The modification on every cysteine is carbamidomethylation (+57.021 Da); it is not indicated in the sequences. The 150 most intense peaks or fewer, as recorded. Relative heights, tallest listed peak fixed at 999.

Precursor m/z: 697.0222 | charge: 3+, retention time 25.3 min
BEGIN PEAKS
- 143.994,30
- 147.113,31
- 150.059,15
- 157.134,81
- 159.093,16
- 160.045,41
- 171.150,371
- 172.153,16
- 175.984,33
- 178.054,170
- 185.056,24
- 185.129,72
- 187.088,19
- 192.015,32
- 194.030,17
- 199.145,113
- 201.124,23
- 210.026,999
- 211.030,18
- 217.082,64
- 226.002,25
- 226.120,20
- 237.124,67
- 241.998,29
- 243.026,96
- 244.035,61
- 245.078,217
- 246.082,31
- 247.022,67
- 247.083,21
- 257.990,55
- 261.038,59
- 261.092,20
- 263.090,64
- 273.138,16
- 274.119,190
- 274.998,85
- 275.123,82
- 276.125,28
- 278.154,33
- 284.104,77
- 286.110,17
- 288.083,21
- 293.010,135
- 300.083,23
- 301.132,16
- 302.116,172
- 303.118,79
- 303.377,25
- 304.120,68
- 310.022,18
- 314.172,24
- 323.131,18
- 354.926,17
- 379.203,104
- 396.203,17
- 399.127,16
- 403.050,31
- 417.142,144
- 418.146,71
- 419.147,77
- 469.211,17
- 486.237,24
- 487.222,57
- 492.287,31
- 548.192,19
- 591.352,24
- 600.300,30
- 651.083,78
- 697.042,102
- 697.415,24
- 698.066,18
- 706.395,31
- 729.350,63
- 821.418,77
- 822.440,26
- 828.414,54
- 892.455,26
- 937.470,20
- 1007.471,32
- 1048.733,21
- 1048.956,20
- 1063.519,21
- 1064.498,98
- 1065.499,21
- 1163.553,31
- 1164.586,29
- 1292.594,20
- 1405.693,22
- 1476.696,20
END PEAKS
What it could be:
1. VVGNDKALEVGN(+0.98)ADDVLTMK [98%]
Modifications: deamidation on N12; Chemical formula: C88H149N23O33S; Share of listed intensity explained: 19%; Precursor neutral mass: 2088.045 Da
Assignments:
m/z 147.113: y1
m/z 171.150: a2
m/z 172.153: a2 13C
m/z 199.145: b2
m/z 278.154: y2
m/z 314.172: internal-ALE
m/z 379.203: y3
m/z 492.287: y4
m/z 591.352: y5
m/z 706.395: y6
m/z 821.418: y7
m/z 892.455: y8
m/z 1007.471: y9
m/z 1064.498: y10
m/z 1065.499: y10 13C
m/z 1163.553: y11
m/z 1292.594: y12
m/z 1405.693: y13

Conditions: Protease: trypsin. Instrument used: Q Exactive HF. Fragmentation used: HCD.